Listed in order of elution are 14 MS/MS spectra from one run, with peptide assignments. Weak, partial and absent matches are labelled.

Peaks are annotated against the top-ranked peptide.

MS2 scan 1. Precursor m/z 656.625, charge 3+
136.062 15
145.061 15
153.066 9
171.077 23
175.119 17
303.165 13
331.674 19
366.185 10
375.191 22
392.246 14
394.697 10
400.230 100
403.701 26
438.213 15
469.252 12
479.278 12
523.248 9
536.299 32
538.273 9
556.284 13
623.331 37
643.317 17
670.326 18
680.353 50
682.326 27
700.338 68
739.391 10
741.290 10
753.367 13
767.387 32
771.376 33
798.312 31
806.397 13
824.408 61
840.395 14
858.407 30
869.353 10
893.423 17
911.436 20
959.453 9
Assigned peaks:
int(SG): 145.06
y1: 175.12
b1: 392.25
y4: 400.23
y5-H3PO4: 469.25
b2: 479.28
b3: 536.30
y6-H3PO4: 556.28
b4: 623.33
y7-H3PO4: 643.32
b5: 680.35
y8-H3PO4: 700.34
a6: 739.39
y7: 741.29
b6: 767.39
y9-H3PO4: 771.38
y8: 798.31
b7-H2O: 806.40
b7: 824.41
y10-H3PO4: 858.41
y9: 869.35
b8-H2O: 893.42
b8: 911.44
y11-H3PO4: 959.45
Suggested sequence: [TMTpro]-SSGSGSGSTSAGSSS[Phospho]PGAR, firm, 98%
Cleavages seen: 13 of 18
From protein: Aspartyl/asparaginyl beta-hydroxylase (ASPH, Q12797)
Organism: Homo sapiens

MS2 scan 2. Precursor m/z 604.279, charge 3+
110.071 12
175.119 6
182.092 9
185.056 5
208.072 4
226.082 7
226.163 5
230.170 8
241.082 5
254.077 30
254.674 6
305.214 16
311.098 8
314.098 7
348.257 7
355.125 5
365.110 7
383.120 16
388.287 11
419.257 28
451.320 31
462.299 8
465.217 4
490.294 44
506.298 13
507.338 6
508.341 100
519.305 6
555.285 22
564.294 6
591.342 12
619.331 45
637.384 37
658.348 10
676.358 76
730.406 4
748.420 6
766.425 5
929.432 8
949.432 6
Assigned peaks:
y1^2+: 226.16
y2^2+: 254.67
tag ion: 305.21
b1: 419.26
y1: 451.32
a2: 462.30
b2: 490.29
y2: 508.34
a3: 591.34
b3: 619.33
y3: 637.38
b4-H2O: 658.35
b4: 676.36
y4-H2O: 748.42
y4: 766.43
Suggested sequence: [TMTpro]-NAEGSS[Phospho]DEEGK[TMTpro], fair, 65% / [TMTpro]-NAEGS[Phospho]SDEEGK[TMTpro], speculative, 25%
From protein: Hepatoma-derived growth factor (HDGF, P51858)
Organism: Homo sapiens

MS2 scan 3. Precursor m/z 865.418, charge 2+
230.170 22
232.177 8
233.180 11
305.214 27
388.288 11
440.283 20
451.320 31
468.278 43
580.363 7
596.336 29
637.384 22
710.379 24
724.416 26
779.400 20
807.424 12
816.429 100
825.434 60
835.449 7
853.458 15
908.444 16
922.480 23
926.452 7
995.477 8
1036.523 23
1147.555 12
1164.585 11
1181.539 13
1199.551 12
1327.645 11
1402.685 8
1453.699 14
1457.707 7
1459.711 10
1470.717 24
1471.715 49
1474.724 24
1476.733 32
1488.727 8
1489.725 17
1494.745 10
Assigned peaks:
tag ion: 305.21
a1: 440.28
y1: 451.32
b1: 468.28
y2: 580.36
b2: 596.34
y3: 637.38
b3: 710.38
y4: 724.42
b4-H3PO4: 779.40
precursor-H3PO4^2+: 816.43
y5-H2O: 835.45
y5: 853.46
b5-H3PO4: 908.44
y6-H3PO4: 922.48
b6-H3PO4: 995.48
y7-H3PO4: 1036.52
y8-H3PO4: 1164.59
b8-H3PO4: 1181.54
Suggested sequence: [TMTpro]-YQNS[Phospho]ESGEK[TMTpro], firm, 98%
Cleavages seen: 8 of 8
From protein: Y-box-binding protein 1 (YBX1, P67809)
Organism: Homo sapiens

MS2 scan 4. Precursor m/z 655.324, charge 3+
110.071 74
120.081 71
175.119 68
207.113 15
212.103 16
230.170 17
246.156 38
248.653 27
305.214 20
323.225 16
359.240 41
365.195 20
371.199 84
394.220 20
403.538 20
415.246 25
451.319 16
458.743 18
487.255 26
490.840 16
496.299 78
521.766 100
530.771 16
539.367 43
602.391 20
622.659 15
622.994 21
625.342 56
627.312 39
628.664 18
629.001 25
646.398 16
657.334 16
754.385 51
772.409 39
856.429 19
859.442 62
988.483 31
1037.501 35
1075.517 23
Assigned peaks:
y1: 175.12
tag ion: 305.21
b5-H3PO4^2+: 415.25
precursor-H3PO4^3+: 622.66
precursor-H3PO4^3+ 13C: 622.99
y7: 657.33
y8: 754.39
y11: 1037.50
Suggested sequence: [TMTpro]-GLERS[Phospho]PGEPGGAAPER, fair, 75% / other, speculative, 25%

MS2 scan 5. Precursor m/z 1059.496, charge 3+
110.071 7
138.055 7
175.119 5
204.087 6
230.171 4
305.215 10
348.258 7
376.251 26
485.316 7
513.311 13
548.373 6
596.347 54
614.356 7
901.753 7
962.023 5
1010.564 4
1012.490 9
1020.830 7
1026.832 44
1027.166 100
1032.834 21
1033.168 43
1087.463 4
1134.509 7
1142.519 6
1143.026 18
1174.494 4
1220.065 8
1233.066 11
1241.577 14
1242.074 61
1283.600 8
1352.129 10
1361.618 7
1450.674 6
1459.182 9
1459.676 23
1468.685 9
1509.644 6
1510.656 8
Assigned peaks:
imm H: 110.07
y1: 175.12
tag ion: 305.22
a1: 348.26
b1: 376.25
a2: 485.32
b2: 513.31
b3-H2O: 596.35
b3: 614.36
y17: 1087.46
y28^2+: 1142.52
y28^2+ 13C: 1143.03
y18: 1174.49
y21: 1509.64
y21 13C: 1510.66
Suggested sequence: [TMTpro]-AHTPT[Phospho]PGIYMGRPTHSGGGGGGGGGGGGGGGGR with an M+1 precursor, tentative, 55% / [TMTpro]-AHT[Phospho]PTPGIYMGRPTHSGGGGGGGGGGGGGGGGR with an M+1 precursor, speculative, 30% / other, speculative, 15%
From protein: Transformer-2 protein homolog alpha (TRA2A, Q13595)
Organism: Homo sapiens

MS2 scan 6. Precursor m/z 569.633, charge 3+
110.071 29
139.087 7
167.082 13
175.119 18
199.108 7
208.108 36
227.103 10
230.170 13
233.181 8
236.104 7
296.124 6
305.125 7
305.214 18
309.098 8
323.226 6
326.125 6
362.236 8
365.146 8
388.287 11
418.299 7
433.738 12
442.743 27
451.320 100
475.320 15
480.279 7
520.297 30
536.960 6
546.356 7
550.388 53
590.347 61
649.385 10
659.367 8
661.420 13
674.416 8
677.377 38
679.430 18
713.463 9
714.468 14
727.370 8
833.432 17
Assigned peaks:
int(PE-CO): 199.11
int(PE): 227.10
tag ion: 305.21
b1: 362.24
y1: 451.32
b2: 475.32
y2: 550.39
b3: 590.35
a4: 649.39
b4-H2O: 659.37
y3-H2O: 661.42
b4: 677.38
y3: 679.43
b6-H3PO4: 833.43
Suggested sequence: [TMTpro]-GIDSSS[Phospho]PEVK[TMTpro], good, 90% / [TMTpro]-GIDSS[Phospho]SPEVK[TMTpro], speculative, 5%
Cleavages seen: 7 of 9
From protein: Poly(rC)-binding protein 1 (PCBP1, Q15365)
Organism: Homo sapiens

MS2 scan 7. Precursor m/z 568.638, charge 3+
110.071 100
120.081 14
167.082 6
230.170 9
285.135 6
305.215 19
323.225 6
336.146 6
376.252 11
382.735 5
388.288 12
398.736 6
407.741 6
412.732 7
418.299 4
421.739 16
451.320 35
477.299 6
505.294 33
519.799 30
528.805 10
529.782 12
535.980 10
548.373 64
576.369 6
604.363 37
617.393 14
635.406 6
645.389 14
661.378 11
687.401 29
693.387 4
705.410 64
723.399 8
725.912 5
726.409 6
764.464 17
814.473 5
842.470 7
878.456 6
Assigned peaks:
imm H: 110.07
imm F: 120.08
int(HF): 285.14
tag ion: 305.22
b1: 376.25
y4-H3PO4^2+: 382.74
b5-H2O^2+: 412.73
b5^2+: 421.74
y1: 451.32
a2: 477.30
b2: 505.29
b7-H3PO4^2+: 529.78
precursor-H3PO4^3+: 535.98
y2: 548.37
a3: 576.37
b3: 604.36
y3-H3PO4: 617.39
b4-H2O: 687.40
b4: 705.41
y4-H3PO4: 764.46
a5: 814.47
b5: 842.47
Suggested sequence: [TMTpro]-AEVTHFS[Phospho]PK[TMTpro], firm, 99%
Cleavages seen: 7 of 8
From protein: Tetratricopeptide repeat protein 33 (TTC33, Q6PID6)
Organism: Homo sapiens

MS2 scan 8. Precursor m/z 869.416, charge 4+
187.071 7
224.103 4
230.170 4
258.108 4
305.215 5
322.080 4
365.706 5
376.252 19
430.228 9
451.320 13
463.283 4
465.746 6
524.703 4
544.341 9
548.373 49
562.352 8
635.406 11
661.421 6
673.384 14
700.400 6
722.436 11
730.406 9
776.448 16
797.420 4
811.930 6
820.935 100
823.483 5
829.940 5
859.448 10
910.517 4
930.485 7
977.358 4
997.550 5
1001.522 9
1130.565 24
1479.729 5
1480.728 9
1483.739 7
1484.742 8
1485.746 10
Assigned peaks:
int(EG): 187.07
int(AEG): 258.11
tag ion: 305.22
int(PGS[Phospho]): 322.08
b1: 376.25
y1: 451.32
b3: 544.34
y2: 548.37
y3: 635.41
b4: 673.38
y4: 722.44
b5: 730.41
y5: 823.48
b6: 859.45
y6: 910.52
b7: 930.49
y7: 997.55
b8: 1001.52
b9: 1130.57
Suggested sequence: [TMTpro]-APAEGEAAEPGS[Phospho]PTAAEGEAASAASSTSSPK[TMTpro], fair, 75% / [TMTpro]-APAEGEAAEPGSPTAAEGEAAS[Phospho]AASSTSSPK[TMTpro], speculative, 15% / [TMTpro]-APAEGEAAEPGSPT[Phospho]AAEGEAASAASSTSSPK[TMTpro], speculative, 5%
From protein: Myristoylated alanine-rich C-kinase substrate (MARCKS, P29966)
Organism: Homo sapiens

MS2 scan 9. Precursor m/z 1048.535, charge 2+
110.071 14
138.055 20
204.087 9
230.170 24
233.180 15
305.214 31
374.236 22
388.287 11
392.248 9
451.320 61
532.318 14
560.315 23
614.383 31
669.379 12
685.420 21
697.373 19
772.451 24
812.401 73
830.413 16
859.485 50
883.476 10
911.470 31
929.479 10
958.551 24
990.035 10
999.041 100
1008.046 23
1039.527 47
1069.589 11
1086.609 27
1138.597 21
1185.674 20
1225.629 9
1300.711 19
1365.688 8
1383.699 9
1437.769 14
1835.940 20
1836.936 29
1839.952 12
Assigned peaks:
imm H: 110.07
tag ion: 305.21
y1: 451.32
b2-H3PO4: 560.32
y2: 614.38
y3: 685.42
b3-H3PO4: 697.37
y4: 772.45
b4-H3PO4: 812.40
y5: 859.49
b5-H3PO4: 911.47
y6: 958.55
precursor-H3PO4^2+: 999.04
y7-NH3: 1069.59
y7: 1086.61
b7-H3PO4: 1138.60
y8: 1185.67
b8-H3PO4: 1225.63
y9: 1300.71
b10-H3PO4: 1383.70
y10: 1437.77
Suggested sequence: [TMTpro]-S[Phospho]WHDVQVSSAYK[TMTpro] with an M+1 precursor, firm, 99%
Cleavages seen: 10 of 11

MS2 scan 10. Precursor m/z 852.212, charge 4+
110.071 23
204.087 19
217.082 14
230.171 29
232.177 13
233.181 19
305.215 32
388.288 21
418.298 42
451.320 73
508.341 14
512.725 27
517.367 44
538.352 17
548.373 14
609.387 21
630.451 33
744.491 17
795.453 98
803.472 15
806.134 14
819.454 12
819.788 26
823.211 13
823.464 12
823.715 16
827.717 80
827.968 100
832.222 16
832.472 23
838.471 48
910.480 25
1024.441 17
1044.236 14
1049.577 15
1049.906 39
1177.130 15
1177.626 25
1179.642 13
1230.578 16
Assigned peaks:
tag ion: 305.22
b1: 418.30
y1: 451.32
b2: 517.37
y2: 538.35
y3: 609.39
b3: 630.45
b4: 744.49
y5: 795.45
precursor-H3PO4^4+: 827.72
precursor-H3PO4^4+ 13C: 827.97
y6: 910.48
Suggested sequence: [TMTpro]-LVINSGNGAVEDRK[TMTpro]PS[Phospho]GLN[Deamidated]GEASK[TMTpro], good, 85% / other, speculative, 15%
Cleavages seen: 9 of 23
From protein: CD44 antigen (CD44, P16070)
Organism: Homo sapiens

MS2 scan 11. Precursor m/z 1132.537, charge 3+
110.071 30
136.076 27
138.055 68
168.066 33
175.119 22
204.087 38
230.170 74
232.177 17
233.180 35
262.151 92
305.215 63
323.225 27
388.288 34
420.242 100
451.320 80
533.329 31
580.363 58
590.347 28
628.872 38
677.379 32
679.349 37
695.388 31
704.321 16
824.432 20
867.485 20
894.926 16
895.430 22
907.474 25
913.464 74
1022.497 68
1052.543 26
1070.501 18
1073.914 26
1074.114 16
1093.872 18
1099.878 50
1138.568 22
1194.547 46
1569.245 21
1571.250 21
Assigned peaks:
tag ion: 305.22
b1: 420.24
y1: 451.32
b2: 533.33
y2: 580.36
b3: 590.35
y5^2+: 628.87
b4: 677.38
y3: 695.39
y4: 824.43
b6: 907.47
b7: 1022.50
b9: 1194.55
Suggested sequence: [TMTpro]-DLGSTEDGDGTDDFLT[Phospho]DK[TMTpro]EDEK[TMTpro] with an M+1 precursor, tentative, 50% / [TMTpro]-DLGSTEDGDGT[Phospho]DDFLTDK[TMTpro]EDEK[TMTpro] with an M+1 precursor, tentative, 50%
From protein: Surfeit locus protein 2 (SURF2, Q15527)
Organism: Homo sapiens

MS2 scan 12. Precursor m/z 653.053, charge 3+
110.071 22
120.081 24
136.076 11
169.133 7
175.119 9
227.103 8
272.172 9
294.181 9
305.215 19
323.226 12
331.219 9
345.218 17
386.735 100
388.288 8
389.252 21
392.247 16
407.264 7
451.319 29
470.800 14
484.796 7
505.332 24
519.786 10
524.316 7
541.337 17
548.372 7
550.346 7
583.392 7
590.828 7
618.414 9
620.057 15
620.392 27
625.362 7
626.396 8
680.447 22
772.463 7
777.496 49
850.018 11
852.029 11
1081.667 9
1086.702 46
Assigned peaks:
y1: 175.12
y2: 272.17
int(PPV): 294.18
tag ion: 305.22
b3^2+: 345.22
b4-H3PO4^2+: 386.74
y7^2+: 389.25
int(PVLP): 407.26
b6-H3PO4^2+: 484.80
b7-H3PO4^2+: 541.34
y5: 583.39
precursor-H3PO4^3+: 620.06
precursor-H3PO4^3+ 13C: 620.39
y11-H2O^2+: 625.36
y6: 680.45
b4-H3PO4: 772.46
y7: 777.50
b7-H3PO4: 1081.67
y10: 1086.70
Suggested sequence: [TMTpro]-RVET[Phospho]PVLPPVLVPR with an M+1 precursor, firm, 99%
Cleavages seen: 7 of 13

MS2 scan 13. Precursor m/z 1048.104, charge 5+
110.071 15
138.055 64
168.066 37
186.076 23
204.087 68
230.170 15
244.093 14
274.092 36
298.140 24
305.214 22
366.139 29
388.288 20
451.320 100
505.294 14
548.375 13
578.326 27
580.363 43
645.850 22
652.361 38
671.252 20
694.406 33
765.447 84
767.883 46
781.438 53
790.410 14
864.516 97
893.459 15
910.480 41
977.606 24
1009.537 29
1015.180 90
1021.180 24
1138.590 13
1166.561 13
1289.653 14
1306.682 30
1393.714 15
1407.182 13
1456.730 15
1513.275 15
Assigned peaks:
int(NE): 244.09
int(PAE): 298.14
tag ion: 305.21
y1: 451.32
b2: 505.29
y2: 580.36
b3: 652.36
y3: 694.41
b4: 765.45
y4: 781.44
b5: 864.52
y5-NH3: 893.46
y5: 910.48
b6: 977.61
y7: 1138.59
y9-NH3: 1289.65
y9: 1306.68
y10: 1393.71
b21-H3PO4^2+: 1456.73
b22-H3PO4^2+: 1513.28
Suggested sequence: [TMTpro]-EAFLVLS[Phospho]DEEDISGEK[TMTpro]DESEVISQNETC[Carbamidomethyl]SPAEVESNEK[TMTpro] with an M+1 precursor, fair, 80% / other, speculative, 20%

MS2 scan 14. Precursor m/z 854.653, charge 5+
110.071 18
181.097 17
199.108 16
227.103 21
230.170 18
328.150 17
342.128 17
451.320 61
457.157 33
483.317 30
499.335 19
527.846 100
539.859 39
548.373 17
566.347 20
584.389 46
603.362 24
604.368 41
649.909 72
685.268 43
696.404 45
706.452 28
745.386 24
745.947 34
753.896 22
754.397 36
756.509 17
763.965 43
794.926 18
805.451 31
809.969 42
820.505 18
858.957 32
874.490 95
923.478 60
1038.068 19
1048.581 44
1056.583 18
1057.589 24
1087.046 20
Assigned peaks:
int(PT-H2O): 181.10
int(PT): 199.11
int(EP): 227.10
int(EPT): 328.15
int(PED): 342.13
y1: 451.32
int(PEDD): 457.16
b3^2+: 483.32
y3^2+: 499.34
y4^2+: 527.85
b4^2+: 539.86
y5^2+: 584.39
y6^2+: 649.91
int(PEDDLD): 685.27
b7-H3PO4^2+: 696.40
y7^2+: 706.45
b7^2+: 745.39
y8^2+: 763.97
b8^2+: 794.93
b9-H3PO4^2+: 809.97
y9^2+: 820.51
b9^2+: 858.96
b10-H3PO4^2+: 874.49
b10^2+: 923.48
b13-H3PO4^2+: 1038.07
y13^2+: 1048.58
b13^2+: 1087.05
Suggested sequence: [TMTpro]-DLK[TMTpro]IES[Phospho]DVQEPTEPEDDLDIMLGNK[TMTpro]K[TMTpro] with an M+1 precursor, firm, 99%
Cleavages seen: 15 of 25
From protein: Eukaryotic translation initiation factor 2 subunit 2 (EIF2S2, P20042)
Organism: Homo sapiens

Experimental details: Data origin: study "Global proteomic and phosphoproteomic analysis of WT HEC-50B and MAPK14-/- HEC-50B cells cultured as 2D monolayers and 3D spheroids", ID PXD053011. Source organism: Homo sapiens. Recorded for this sample: strain: HEC-50B; material: cells; time: 12 days culture; extract: phosphopeptides (Fe-NTA enrichment); mixed conditions: wild type and MAPK14 knockout, 2D monolayer and 3D spheroid; fraction: 4. The protease here was trypsin. Spectra from Orbitrap Exploris 480, fragmentation method HCD.